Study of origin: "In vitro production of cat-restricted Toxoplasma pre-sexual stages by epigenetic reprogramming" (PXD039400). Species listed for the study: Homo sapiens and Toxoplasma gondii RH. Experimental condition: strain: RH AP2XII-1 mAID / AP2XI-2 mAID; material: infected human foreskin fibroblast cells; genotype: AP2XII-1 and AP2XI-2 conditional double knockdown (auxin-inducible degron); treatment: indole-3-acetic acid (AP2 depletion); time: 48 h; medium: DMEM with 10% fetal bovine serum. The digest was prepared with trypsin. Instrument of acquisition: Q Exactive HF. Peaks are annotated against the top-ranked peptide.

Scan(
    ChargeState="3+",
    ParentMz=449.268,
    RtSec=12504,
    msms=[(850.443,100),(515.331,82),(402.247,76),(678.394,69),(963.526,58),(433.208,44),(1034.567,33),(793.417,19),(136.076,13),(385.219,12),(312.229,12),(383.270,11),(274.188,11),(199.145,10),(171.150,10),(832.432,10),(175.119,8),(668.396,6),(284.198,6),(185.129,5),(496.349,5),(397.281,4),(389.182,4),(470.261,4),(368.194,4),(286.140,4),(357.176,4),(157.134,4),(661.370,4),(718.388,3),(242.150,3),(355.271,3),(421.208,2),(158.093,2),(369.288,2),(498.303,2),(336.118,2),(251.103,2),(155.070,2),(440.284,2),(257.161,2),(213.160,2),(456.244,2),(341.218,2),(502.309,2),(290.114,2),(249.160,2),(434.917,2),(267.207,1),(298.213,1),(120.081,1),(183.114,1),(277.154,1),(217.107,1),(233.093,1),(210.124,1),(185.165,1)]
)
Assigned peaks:
m/z 850.443: y7
m/z 515.331: y4
m/z 402.247: y3
m/z 678.394: y5
m/z 963.526: y8
m/z 1034.567: y9
m/z 793.417: y6
m/z 136.076: immonium Y
m/z 385.219: y3-NH3
m/z 312.229: b3
m/z 383.270: b4
m/z 274.188: y2
m/z 199.145: b2
m/z 171.150: a2
m/z 832.432: y7-H2O
m/z 175.119: y1
m/z 668.396: b7
m/z 284.198: internal VLA
m/z 185.129: internal LA
m/z 496.349: b5
m/z 397.281: internal VLAL
m/z 286.140: internal LGD
m/z 357.176: internal ALGD
m/z 157.134: internal LA-CO
m/z 661.370: y5-NH3
m/z 242.150: internal LQ
m/z 355.271: a4
m/z 158.093: y1-NH3
m/z 498.303: y4-NH3
m/z 336.118: internal GDY
m/z 257.161: y2-NH3
m/z 213.160: internal VL
m/z 341.218: internal LQV
m/z 249.160: internal YL-CO
m/z 298.213: internal LAL
m/z 277.154: internal YL
m/z 185.165: internal VL-CO
Call: VVLALGDYLQVR (0.99)
Modifications: none | Monoisotopic mass: 1344.7765 Da | Bond coverage: 10 of 11 | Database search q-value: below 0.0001 | Species: Toxoplasma gondii | Stretches of unproven order: none